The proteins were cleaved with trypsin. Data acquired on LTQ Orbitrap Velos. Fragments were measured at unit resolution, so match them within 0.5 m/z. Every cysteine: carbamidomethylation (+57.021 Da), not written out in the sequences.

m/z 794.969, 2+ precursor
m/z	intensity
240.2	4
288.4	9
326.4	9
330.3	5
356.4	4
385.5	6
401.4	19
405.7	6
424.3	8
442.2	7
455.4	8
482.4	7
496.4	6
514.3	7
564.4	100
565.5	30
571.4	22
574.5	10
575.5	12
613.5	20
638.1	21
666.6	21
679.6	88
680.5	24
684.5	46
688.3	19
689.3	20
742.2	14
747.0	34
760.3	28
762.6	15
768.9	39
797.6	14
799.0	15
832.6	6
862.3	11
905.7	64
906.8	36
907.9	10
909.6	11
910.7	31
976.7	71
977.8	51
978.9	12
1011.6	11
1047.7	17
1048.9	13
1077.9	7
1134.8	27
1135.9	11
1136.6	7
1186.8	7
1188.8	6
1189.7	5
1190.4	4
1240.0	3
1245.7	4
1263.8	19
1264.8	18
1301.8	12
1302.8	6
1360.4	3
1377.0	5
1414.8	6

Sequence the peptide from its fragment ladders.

A neutral mass of 1587.923 Da follows from the precursor at m/z 794.969 with charge 2+.

Beginning at water plus a proton (19.018), read the y ions from the C-terminus:
y2 288.4: +269.4 = a gap consistent with L/I + R
y3 401.4: +113.0 = L/I
y4 564.4: +163.0 = Y
y5 679.6: +115.2 = D
y7 905.7: +226.1 = a gap consistent with E + P, or L/I + L/I
y8 976.7: +71.0 = A
y9 1047.7: +71.0 = A
y10 1134.8: +87.1 = S
y11 1263.8: +129.0 = E
y12 1377.0: +113.2 = L/I
From the last y ion to the whole peptide (MH+): 211.9 = a gap consistent with D + P, or L/I + V

Here is the b series, read from the N-terminus and starting from a proton (1.007):
b 326.4: +325.4 = a gap (residues unknown)
b 455.4: +129.0 = E
b 613.5: +158.1 = a gap consistent with A + S, or G + T
b 684.5: +71.0 = A
b 797.6: +113.1 = L/I
b 910.7: +113.1 = L/I
b 1188.8: +278.1 = a gap consistent with D + Y, or F + M, or M + M(+15.99)
b 1301.8: +113.0 = L/I
b 1414.8: +113.0 = L/I
Delta (MH+ - H2O - last b): 156.1 = R

Partial sequence: <211.9>LESAALLDYLLR. L is written for L/I.

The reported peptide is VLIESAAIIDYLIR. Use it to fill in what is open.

211.9: VL, 212.152 by calculation
Its calculated mass is 1587.924 Da, and the precursor gives 1587.923.

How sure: 0.99
Peak labels: 288.4: y_2, 326.4: b_3, 401.4: y_3, 455.4: b_4, 564.4: y_4, 565.5: y_4 iso1, 613.5: b_6, 666.6: b_7-H2O, 679.6: y_5, 680.5: y_5 iso1, 684.5: b_7, 689.3: y_12++, 797.6: b_8, 905.7: y_7, 906.8: y_7 iso1, 910.7: b_9, 976.7: y_8, 977.8: y_8 iso1, 1047.7: y_9, 1048.9: y_9 iso1, 1134.8: y_10, 1135.9: y_10 iso1, 1188.8: b_11, 1189.7: b_11 iso1, 1245.7: y_11-H2O, 1263.8: y_11, 1264.8: y_11 iso1, 1301.8: b_12, 1302.8: b_12 iso1, 1377.0: y_12, 1414.8: b_13